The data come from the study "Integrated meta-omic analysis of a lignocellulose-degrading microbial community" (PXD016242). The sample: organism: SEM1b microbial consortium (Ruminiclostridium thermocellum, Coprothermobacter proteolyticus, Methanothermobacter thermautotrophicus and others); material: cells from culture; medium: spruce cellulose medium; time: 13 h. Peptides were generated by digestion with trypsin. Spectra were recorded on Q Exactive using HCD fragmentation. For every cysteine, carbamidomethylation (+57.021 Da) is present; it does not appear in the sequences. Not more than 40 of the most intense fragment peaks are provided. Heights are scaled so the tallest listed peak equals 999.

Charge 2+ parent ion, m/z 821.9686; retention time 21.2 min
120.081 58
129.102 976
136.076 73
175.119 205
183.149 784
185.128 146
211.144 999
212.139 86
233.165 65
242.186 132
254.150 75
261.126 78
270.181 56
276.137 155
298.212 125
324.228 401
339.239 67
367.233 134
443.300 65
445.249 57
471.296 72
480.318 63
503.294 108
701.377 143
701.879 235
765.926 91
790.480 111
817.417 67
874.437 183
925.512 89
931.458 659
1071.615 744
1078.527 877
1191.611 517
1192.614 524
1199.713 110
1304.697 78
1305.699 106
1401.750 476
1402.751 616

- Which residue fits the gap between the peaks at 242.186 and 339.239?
  The match is proline (P): gap 97.053, residue mass 97.053.

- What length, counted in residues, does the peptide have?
  15 residues in total.

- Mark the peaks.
  - 175.119: y_1
- 503.294: y_4
- 817.417: y_7
- 874.437: y_8
- 931.458: y_9
- 1078.527: y_10
- 1191.611: y_11
- 1304.697: y_12
- 1401.750: y_13
- 701.377: y_13^2
- 242.186: b_2
- 339.239: b_3
- 324.228: int(PII)
- 471.296: int(PIIF)
- 120.081: imm(F)
- 701.879: y_13^2+i
- 1192.614: y_11+i
- 1305.699: y_12+i
- 1402.751: y_13+i

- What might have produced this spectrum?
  {"LKPIIFGGGQESQLR": "99%"}

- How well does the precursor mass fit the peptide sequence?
  Calculated m/z: 821.9674; error: +1.5 ppm.

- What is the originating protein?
  cysteine desulfurase (Cthe_1064, A3DEB7, Acetivibrio thermocellus), residues 223 to 237.